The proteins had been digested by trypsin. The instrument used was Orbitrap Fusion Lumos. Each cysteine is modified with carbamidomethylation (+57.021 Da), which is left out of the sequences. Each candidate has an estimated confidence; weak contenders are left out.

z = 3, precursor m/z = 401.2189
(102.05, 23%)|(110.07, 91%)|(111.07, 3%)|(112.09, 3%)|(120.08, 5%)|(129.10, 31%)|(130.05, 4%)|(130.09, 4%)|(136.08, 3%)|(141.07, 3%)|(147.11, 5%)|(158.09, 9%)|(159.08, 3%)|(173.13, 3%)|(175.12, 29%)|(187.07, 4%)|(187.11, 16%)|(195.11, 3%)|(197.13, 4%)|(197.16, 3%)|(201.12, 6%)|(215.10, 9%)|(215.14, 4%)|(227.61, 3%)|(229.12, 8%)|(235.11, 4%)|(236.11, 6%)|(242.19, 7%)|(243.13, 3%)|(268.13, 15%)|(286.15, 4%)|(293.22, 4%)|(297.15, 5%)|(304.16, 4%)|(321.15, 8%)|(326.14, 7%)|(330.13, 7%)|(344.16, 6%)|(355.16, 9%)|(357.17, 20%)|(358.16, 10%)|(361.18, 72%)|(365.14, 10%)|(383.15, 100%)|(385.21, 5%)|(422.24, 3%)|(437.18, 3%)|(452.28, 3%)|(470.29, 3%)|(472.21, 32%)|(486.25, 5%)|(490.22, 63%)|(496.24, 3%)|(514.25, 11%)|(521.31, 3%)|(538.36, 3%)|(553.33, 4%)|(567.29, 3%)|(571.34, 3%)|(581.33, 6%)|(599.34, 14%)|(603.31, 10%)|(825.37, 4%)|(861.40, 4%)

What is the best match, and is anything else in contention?
LKVEELEGER (high, 99%)

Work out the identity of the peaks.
[(175.12, "y1 +R"), (304.16, "y2 +E"), (361.18, "y3 +G"), (490.22, "y4 +E"), (603.31, "y5 +L"), (861.40, "y7 +EE"), (242.19, "b2 +LK"), (470.29, "b4 +VE"), (599.34, "b5 +E"), (158.09, "y1-NH3"), (286.15, "y2-H2O"), (344.16, "y3-NH3"), (472.21, "y4-H2O"), (452.28, "b4-H2O"), (581.33, "b5-H2O"), (571.34, "a5"), (358.16, "internal VEE"), (486.25, "internal KVEE"), (102.05, "imm(E)"), (112.09, "imm(R-NH3)")]